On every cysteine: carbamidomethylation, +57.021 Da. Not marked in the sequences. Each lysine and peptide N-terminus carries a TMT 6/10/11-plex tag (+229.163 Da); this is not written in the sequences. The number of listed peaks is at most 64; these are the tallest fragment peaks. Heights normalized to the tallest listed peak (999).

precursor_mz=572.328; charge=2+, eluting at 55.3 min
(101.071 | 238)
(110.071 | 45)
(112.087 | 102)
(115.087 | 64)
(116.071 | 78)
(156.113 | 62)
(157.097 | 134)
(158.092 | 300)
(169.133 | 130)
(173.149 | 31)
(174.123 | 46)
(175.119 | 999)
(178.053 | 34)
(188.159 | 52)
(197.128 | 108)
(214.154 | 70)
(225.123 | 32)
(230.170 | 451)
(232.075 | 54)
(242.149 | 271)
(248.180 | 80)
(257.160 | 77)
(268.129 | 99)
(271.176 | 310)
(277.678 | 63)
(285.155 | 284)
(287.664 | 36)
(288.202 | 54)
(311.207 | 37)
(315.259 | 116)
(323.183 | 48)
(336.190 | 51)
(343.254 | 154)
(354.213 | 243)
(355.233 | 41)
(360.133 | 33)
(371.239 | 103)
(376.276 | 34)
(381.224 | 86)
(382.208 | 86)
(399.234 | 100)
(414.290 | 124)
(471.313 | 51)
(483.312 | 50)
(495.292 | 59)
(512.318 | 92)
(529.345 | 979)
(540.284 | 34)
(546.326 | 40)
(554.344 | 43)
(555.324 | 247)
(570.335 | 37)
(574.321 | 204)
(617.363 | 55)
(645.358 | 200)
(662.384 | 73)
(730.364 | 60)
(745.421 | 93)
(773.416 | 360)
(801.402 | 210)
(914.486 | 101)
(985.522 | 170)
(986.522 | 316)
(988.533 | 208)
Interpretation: LACAQPVR, probability 0.99
Chemical formula: C46[13C]4H87N14[15N]O13S | Calculated mass: 1142.6433 Da | Intensity explained: 45% | Backbone bonds with an ion: 6 of 7 | Protein's organism: Mus musculus | Residues whose order the peaks leave open: P6-V7
What each peak is: 101.071 Q immonium, 112.087 R-NH3 immonium, 158.092 y1-NH3, 175.119 y1, 230.170 whole tag, 257.160 y2-NH3, 315.259 a1, 343.254 b1, 354.213 y3-NH3, 360.133 int(CAQ), 371.239 y3, 414.290 b2, 546.326 a3, 570.335 y5, 574.321 b3, 617.363 a4, 645.358 b4, 730.364 y6, 745.421 a5, 773.416 b5, 801.402 y7

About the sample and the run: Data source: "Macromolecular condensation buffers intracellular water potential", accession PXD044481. Origin (species): Mus musculus. Sample conditions: material: primary lung fibroblasts; tmt channels: control, hypoosmotic, hyperosmotic, low temperature, high temperature (duplicates) mixed in one run. Cleaved with trypsin. The instrument was Q Exactive, and the fragmentation method was HCD.